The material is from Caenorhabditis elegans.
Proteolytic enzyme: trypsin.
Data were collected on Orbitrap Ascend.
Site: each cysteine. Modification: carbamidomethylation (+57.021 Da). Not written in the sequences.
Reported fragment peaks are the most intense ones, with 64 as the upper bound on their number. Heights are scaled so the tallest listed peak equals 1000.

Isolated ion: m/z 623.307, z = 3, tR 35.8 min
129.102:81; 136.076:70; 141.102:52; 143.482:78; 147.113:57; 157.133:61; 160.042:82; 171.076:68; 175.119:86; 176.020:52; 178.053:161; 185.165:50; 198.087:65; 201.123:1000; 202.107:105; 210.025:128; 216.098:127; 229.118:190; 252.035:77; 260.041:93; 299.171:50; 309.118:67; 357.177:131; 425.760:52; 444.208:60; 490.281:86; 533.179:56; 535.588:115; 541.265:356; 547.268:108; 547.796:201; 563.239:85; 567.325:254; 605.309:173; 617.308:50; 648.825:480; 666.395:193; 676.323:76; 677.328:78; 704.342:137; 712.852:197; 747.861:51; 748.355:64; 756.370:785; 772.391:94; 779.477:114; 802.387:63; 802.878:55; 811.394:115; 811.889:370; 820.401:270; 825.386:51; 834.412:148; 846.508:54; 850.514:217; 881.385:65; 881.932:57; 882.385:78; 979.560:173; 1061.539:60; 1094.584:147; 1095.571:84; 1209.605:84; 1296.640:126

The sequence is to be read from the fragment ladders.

Since the precursor at m/z 623.307 has charge 3+, its neutral mass is 1866.899 Da.

y ladder, starting at 19.018 for water plus a proton, read from the C-terminus:
y1 175.119: +156.101 = R
y? 567.325: +392.206 = unidentified residues
y? 666.395: +99.070 = V
y? 779.477: +113.082 = L/I
y? 850.514: +71.037 = A
y? 979.560: +129.046 = E
y? 1094.584: +115.024 = D
y? 1209.605: +115.021 = D
y? 1296.640: +87.035 = S
From: last y ion; to: whole peptide (MH+); difference: 571.27 = unidentified residues

b ladder from the N-terminus, baseline proton = 1.007:
b2 229.118: +228.111 = possibly D + L/I, or E + V, or M + P (order not shown)
b3 357.177: +128.059 = Q
b4 444.208: +87.031 = S

Given the precursor mass, the b ion at 444.208 and the y ion at 1296.640 break bonds that are 128.07 apart: Q

Result: <228.111>QSQSDDEALV<392.206>R, incomplete where a mass is shown. L stands for leucine or isoleucine, which have the same mass.

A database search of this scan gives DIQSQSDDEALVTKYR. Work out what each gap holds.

- DI: calculated 228.111, observed 228.111
- TKY: calculated 392.206, observed 392.206
Peptide mass: 1866.896 Da (calculated).

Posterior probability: 99%
Ions assigned: imm Y (136.076); y1 (175.119); internal-QS-H2O (198.087); a2 (201.123); internal-QS (216.098); b2 (229.118); b3 (357.177); y7++ (425.760); b4 (444.208); y8++ (490.281); y14+++ (547.268); y9++ (547.796); y4 (567.325); y10++ (605.309); parent-H2O+++ (617.308); y11++ (648.825); y5 (666.395); y12-NH3++ (704.342); y12++ (712.852); y13-NH3++ (747.861); y13++ (756.370); y6 (779.477); y14-H2O++ (811.394); y14-NH3++ (811.889); y14++ (820.401); y7 (850.514); y8 (979.560); y9 (1094.584); y10 (1209.605); y11 (1296.640)